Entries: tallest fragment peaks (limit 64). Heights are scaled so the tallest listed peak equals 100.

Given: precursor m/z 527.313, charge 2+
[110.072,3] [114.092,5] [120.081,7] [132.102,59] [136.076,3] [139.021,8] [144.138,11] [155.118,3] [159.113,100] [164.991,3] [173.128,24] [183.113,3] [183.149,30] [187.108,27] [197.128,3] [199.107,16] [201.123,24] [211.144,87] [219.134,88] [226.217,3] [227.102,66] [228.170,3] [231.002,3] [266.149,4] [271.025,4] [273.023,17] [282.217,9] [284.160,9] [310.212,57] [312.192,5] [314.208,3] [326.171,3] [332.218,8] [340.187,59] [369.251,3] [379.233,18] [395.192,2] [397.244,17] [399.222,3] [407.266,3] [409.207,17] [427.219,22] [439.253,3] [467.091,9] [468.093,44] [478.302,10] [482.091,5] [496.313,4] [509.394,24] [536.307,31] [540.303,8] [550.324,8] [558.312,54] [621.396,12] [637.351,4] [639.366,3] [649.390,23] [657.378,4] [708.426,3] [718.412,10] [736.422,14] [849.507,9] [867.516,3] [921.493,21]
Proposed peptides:
1. SVPLVPELSL (secure)
Modified residues: none; Elemental formula: C49H84N10O15; Theoretical neutral mass: 1052.6118 Da; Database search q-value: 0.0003
Explained peaks:
132.102  y(1)
219.134  y(2)
332.218  y(3)
558.312  y(5)
657.378  y(6)
867.516  y(8)
187.108  b(2)
284.160  b(3)
397.244  b(4)
496.313  b(5)
114.092  y(1)-18
201.123  y(2)-18
314.208  y(3)-18
540.303  y(5)-18
639.366  y(6)-18
849.507  y(8)-18
266.149  b(3)-18
379.233  b(4)-18
478.302  b(5)-18
159.113  a(2)
369.251  a(4)
310.212  int(VPL)
326.171  int(VPE)
340.187  int(PEL)
407.266  int(PLVP)
427.219  int(PELS)
439.253  int(LVPE)
536.307  int(PLVPE)
649.390  int(PLVPEL)

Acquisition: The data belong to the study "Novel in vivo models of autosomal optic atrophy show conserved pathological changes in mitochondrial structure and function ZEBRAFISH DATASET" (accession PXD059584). Sample organism: Danio rerio. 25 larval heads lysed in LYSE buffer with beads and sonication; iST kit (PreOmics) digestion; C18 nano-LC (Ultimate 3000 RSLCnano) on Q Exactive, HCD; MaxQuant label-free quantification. Recorded for this sample: material: larval heads. Protein cleavage by trypsin. Run on Q Exactive. Note that fragments of known charge are reported as if singly charged.